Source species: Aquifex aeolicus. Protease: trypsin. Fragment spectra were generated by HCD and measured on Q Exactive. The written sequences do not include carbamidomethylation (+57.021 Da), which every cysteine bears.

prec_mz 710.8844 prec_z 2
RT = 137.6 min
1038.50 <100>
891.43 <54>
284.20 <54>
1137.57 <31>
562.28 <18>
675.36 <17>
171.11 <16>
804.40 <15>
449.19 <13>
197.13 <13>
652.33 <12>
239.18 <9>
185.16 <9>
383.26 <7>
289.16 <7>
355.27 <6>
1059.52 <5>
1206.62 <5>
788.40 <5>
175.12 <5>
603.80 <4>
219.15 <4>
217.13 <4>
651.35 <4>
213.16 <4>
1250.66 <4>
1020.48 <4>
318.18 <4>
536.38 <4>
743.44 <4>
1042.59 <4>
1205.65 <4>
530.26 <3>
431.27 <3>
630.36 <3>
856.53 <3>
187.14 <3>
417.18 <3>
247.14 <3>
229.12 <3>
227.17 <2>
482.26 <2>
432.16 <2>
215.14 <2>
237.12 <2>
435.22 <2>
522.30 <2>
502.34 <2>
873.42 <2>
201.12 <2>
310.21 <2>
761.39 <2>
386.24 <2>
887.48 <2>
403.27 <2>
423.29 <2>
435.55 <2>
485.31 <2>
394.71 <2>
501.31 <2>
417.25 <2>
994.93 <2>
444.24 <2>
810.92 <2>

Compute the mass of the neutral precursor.
1419.754 Da, the result of (m/z minus 1.00728) times 2.

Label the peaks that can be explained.
y1 +R at 175.12, y3 +GG at 289.16, y4 +C at 449.19, y5 +L at 562.28, y6 +I at 675.36, y7 +E at 804.40, y8 +S at 891.43, y9 +F at 1038.50, y10 +V at 1137.57, y11 +L at 1250.66, b2 +GL at 171.11, b3 +L at 284.20, b4 +V at 383.26, y4-NH3 at 432.16, y8-H2O at 873.42, y9-H2O at 1020.48, a4 at 355.27, LV-CO internal at 185.16, LV internal at 213.16, VF-CO internal at 219.15, LL internal at 227.17, VF internal at 247.14

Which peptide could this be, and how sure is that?
GLLVFSEILCGGR, probability 99%